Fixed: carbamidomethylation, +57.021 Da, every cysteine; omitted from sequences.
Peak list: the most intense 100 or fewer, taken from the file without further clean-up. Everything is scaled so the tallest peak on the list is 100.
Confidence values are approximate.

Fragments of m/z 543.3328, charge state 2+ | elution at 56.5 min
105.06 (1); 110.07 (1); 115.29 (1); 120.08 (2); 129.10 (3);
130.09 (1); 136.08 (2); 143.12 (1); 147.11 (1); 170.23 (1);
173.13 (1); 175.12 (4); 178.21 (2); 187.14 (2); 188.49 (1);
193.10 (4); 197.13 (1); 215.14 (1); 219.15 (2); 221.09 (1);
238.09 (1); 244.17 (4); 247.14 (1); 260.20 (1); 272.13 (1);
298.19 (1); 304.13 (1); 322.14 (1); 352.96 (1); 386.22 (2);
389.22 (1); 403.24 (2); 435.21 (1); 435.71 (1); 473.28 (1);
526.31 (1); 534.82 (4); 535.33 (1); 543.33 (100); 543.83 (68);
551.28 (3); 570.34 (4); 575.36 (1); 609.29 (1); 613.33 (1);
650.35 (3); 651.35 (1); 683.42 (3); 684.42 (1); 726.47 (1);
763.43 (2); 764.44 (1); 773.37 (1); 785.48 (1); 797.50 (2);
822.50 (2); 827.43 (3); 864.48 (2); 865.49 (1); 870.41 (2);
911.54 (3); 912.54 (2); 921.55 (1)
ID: FVRLPIANR
Conf.: secure, 99%
Next best: none
Molecular formula: C50H84N16O11
Monoisotopic mass: 1084.6505 Da
Precursor mass error: +0.5 ppm
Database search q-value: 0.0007
Measured neutral mass: 1084.651 Da
What each peak is: 120.08 immonium F; 175.12 y1; 219.15 a2; 247.14 b2; 272.13 y2-NH3; 298.19 b5-H2O++; 386.22 b3-NH3; 403.24 b3; 473.28 y4; 534.82 precursor-NH3++; 535.33 precursor-NH3++ 13C; 543.33 precursor++; 543.83 precursor++ 13C; 570.34 y5; 683.42 y6; 684.42 y6 13C; 726.47 b6; 797.50 b7; 822.50 y7-NH3; 911.54 b8; 912.54 b8 13C; 921.55 y8-NH3

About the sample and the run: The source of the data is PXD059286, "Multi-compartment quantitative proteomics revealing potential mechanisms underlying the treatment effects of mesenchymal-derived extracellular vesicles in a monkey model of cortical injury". The sample was taken from Macaca mulatta. Cleavage enzyme: trypsin. Tandem mass spectra were obtained on Orbitrap Fusion Lumos by means of HCD fragmentation.